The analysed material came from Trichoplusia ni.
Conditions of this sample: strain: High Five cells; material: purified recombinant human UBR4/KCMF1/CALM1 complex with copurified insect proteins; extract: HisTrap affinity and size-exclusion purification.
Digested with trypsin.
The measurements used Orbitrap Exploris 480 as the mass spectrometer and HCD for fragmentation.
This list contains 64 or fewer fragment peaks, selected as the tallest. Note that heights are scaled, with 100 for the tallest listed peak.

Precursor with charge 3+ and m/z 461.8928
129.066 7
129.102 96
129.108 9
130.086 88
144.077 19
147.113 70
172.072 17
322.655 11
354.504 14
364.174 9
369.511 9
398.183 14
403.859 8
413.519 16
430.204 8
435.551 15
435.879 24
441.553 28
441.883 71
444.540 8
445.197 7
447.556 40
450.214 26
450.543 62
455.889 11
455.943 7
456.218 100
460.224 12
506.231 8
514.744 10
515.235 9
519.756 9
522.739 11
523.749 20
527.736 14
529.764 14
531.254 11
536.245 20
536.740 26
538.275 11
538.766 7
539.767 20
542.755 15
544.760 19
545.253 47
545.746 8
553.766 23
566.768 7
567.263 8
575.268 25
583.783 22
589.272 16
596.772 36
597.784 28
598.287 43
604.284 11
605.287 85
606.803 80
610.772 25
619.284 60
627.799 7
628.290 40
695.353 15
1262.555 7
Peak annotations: 147.113 y1, 695.353 y6, 460.224 y8++, 538.275 y9++, 606.803 y10++, 172.072 b1, 553.766 b9++, 619.284 b10++, 129.102 y1-H2O, 130.086 y1-NH3, 529.764 y9-NH3++, 598.287 y10-NH3++, 544.760 b9-H2O++, 545.253 b9-NH3++, 610.772 b10-NH3++, 144.077 a1, 455.889 p-H2O+++, 456.218 p-NH3+++
Peptide matches: {"[+43.0058]-QHRSHSRSSMK": 0.70}